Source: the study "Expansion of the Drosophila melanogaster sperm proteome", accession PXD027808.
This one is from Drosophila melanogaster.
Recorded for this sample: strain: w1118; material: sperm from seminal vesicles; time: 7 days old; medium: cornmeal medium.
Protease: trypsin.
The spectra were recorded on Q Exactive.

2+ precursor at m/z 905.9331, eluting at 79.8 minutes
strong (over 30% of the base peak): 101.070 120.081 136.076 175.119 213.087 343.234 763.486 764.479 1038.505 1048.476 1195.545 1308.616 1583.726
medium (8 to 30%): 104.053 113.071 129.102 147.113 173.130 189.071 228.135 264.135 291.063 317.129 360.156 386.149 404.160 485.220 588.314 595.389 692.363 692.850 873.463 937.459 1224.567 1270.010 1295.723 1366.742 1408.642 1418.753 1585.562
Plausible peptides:
* GMQSVLFVDDMNMPVK	near certain
Mods: none
Molecular formula: C78H127N19O24S3
Precursor mass error: +2.9 ppm
Share of listed intensity explained: 46%
Bond coverage: 9 of 15
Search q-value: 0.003
Observed mass: 1809.852 Da
Assigned peaks: y1 = 147.113, y3 = 343.234, y5 = 588.314, y9 = 1048.476, y10 = 1195.545, y11 = 1308.616, b2 = 189.071, b3 = 317.129, b4 = 404.160, y1-H2O = 129.102, b4-H2O = 386.149, b5-H2O = 485.220, Q immonium = 101.070, M immonium = 104.053, F immonium = 120.081